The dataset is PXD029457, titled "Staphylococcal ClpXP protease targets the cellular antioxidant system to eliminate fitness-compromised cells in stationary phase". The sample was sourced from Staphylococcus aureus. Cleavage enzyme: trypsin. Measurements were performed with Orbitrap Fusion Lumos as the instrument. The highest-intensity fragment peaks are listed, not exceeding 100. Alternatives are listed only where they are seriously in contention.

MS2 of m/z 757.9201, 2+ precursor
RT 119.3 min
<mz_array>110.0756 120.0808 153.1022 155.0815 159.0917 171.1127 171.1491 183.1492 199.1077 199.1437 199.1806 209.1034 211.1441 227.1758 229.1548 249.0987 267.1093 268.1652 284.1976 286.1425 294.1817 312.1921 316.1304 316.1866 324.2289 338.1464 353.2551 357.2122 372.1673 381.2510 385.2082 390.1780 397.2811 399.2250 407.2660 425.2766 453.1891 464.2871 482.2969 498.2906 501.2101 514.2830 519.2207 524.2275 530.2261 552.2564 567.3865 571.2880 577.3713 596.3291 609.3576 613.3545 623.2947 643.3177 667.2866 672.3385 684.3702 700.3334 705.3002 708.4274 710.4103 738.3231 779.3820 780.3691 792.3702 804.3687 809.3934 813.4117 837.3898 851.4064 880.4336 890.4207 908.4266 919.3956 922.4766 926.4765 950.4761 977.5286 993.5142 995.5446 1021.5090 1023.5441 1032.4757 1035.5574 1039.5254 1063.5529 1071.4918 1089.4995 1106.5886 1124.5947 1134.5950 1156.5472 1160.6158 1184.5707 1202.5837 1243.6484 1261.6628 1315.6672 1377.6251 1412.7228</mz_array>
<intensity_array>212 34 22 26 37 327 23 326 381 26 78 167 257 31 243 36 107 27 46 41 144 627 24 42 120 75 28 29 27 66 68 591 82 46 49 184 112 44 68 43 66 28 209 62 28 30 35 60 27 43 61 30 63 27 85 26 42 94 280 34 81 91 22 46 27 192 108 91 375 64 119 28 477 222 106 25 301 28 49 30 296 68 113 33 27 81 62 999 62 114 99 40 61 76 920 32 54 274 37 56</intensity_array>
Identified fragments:
a2 171.1491
b2 199.1437
y2-18 211.1441
y2 229.1548
y3 316.1866
y5-18 498.2906
b6 613.3545
b7-18 708.4274
Plausible peptides:
- VVTELALDTGTVSPL (prob. 35%)
Precursor neutral mass: 1513.826 Da